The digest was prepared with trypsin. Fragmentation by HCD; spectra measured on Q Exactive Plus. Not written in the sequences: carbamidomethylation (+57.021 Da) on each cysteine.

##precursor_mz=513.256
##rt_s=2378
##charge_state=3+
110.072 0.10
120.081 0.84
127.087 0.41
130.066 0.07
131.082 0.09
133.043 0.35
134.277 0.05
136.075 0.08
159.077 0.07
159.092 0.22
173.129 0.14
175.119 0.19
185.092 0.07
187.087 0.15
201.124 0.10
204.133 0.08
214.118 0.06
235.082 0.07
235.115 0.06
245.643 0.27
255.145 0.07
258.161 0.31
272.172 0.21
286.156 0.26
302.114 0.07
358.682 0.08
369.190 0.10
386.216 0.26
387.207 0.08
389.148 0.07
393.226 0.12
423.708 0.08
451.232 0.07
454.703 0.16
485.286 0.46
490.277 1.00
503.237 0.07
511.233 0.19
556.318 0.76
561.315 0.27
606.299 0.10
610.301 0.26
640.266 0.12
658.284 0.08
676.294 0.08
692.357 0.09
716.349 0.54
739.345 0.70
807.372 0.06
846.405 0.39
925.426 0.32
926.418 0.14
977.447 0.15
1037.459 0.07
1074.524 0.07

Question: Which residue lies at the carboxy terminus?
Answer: The residue is arginine (R).

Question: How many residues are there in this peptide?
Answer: It contains 15 residues.

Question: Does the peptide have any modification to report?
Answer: No reportable modification.

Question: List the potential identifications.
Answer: ASAPHGPLDMAPFAR
How sure: almost certain

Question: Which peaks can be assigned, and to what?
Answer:
* 110.072 = imm(H)
* 120.081 = imm(F)
* 131.082 = a2
* 159.077 = b2
* 175.119 = y1
* 245.643 = y4++
* 393.226 = y3
* 423.708 = b9++
* 490.277 = y4
* 503.237 = b6-H2O
* 561.315 = y5
* 606.299 = y11++
* 692.357 = y6
* 807.372 = y7
* 846.405 = b9
* 977.447 = b10
* 1074.524 = y10